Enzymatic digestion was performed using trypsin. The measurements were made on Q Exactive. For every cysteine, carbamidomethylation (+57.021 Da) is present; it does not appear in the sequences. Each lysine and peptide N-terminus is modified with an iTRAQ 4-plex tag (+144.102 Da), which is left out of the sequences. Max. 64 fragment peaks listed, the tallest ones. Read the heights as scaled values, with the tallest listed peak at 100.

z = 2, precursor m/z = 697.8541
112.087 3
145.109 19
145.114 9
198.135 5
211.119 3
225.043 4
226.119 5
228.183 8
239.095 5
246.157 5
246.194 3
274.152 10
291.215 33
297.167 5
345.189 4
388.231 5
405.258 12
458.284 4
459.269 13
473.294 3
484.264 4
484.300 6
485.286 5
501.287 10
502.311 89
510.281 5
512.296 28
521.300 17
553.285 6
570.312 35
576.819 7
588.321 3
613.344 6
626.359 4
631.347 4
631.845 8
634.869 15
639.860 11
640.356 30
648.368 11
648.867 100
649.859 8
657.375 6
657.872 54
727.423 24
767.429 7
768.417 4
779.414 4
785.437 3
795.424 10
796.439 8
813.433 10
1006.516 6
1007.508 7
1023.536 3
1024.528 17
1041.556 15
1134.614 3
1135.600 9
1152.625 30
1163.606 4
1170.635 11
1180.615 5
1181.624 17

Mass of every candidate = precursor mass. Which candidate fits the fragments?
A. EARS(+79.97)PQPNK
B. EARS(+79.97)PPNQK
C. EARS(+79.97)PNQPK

It's A: EARS(+79.97)PQPNK. Matching the b and y ions to the spectrum gives 7 for A, 5 for B and 5 for C.

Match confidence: 99%
Fragment ions: 112.087 [R-NH3 immonium], 145.109 [intact tag], 226.119 [int PQ], 246.157 [a1], 274.152 [b1], 291.215 [y1], 345.189 [b2], 388.231 [y2-NH3], 405.258 [y2], 473.294 [a3], 484.264 [b3-NH3], 484.300 [y3-H2O], 485.286 [y3-NH3], 501.287 [b3], 502.311 [y3], 512.296 [y8-H3PO4^2], 570.312 [b4-H3PO4], 613.344 [y4-NH3], 648.867 [precursor-H3PO4^2], 727.423 [y5], 795.424 [b6-H3PO4], 796.439 [y6-H3PO4], 1006.516 [b8-H3PO4]